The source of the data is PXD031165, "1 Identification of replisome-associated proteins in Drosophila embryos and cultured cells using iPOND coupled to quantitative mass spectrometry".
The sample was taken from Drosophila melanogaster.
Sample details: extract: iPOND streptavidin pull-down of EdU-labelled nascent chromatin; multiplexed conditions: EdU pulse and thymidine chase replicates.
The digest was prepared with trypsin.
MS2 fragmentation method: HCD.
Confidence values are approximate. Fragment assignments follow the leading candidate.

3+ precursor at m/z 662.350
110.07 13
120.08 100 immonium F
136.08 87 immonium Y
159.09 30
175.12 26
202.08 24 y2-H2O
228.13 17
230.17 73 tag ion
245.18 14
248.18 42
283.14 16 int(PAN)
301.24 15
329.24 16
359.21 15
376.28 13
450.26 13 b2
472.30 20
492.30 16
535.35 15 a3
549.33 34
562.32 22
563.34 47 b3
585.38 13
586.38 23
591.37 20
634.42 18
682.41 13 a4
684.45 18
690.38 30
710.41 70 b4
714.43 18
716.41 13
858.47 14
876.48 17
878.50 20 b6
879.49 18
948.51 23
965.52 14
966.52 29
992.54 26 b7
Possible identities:
* [+229.1629]-YGLFPANYVQVVGQNS - probable, 90%
PTMs: a TMT 6/10/11-plex tag on the N-terminus; Formula: C89[13C]4H138N21[15N]O26; Theoretical neutral mass: 1984.0257 Da; Explained intensity: 47%; Bonds covered: 5 of 15; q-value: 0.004; Organism: Drosophila melanogaster; Observed mass: 1984.028 Da; Residues whose order the peaks leave open: Y1-G2, P5-A6, Y8-S16